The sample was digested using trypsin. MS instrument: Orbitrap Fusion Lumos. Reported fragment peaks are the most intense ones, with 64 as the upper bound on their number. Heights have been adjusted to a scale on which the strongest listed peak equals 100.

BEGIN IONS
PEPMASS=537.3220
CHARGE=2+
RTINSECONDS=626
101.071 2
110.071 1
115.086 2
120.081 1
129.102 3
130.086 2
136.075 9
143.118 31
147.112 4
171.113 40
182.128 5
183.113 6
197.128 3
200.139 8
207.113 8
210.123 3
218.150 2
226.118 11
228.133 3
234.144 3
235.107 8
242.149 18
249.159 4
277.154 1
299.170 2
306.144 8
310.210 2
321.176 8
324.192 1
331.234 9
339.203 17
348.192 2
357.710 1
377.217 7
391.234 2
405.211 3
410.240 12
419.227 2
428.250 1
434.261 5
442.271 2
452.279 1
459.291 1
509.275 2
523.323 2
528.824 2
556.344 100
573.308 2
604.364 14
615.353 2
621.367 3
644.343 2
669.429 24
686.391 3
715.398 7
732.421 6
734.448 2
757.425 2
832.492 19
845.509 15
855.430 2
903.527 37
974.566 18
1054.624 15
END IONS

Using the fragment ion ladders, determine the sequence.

The precursor at m/z 537.3220, charge 2+, has a neutral mass of 1072.629 Da.

y ladder (C-terminus first), start = water + proton (19.018):
y1 147.112: +128.094 = K
y2 218.150: +71.038 = A
y3 331.234: +113.084 = L/I
y4 459.291: +128.057 = Q
y5 556.344: +97.053 = P
y6 669.429: +113.085 = L/I
y7 832.492: +163.063 = Y
y8 903.527: +71.035 = A
y9 974.566: +71.039 = A
MH+ exceeds the last y ion by 99.07, corresponding to V

With a proton (1.007) as the starting point, the b ladder from the N-terminus reads:
b2 171.113: +170.106 = perhaps A + V, or G + L/I (order unknown)
b3 242.149: +71.036 = A
b4 405.211: +163.062 = Y
b6 615.353: +210.142 = perhaps L/I + P (order unknown)

Calculated mass 1072.628 Da; matched peptide VAAYIPQLAK. Telling L from I takes more than these masses.

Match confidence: confident
Marked peaks: 101.07 imm. Q, 129.10 y1-H2O, 130.09 y1-NH3, 136.08 imm. Y, 143.12 a2, 147.11 y1, 171.11 b2, 200.14 y2-H2O, 207.11 internal AY-CO, 218.15 y2, 226.12 internal PQ, 235.11 internal AY, 242.15 b3, 249.16 internal YI-CO, 277.15 internal YI, 306.14 internal AAY, 331.23 y3, 339.20 internal IPQ, 348.19 internal AYI, 377.22 a4, 405.21 b4, 410.24 internal PQLA, 419.23 internal AAYI, 459.29 y4, 556.34 y5, 615.35 b6, 669.43 y6, 832.49 y7, 903.53 y8, 974.57 y9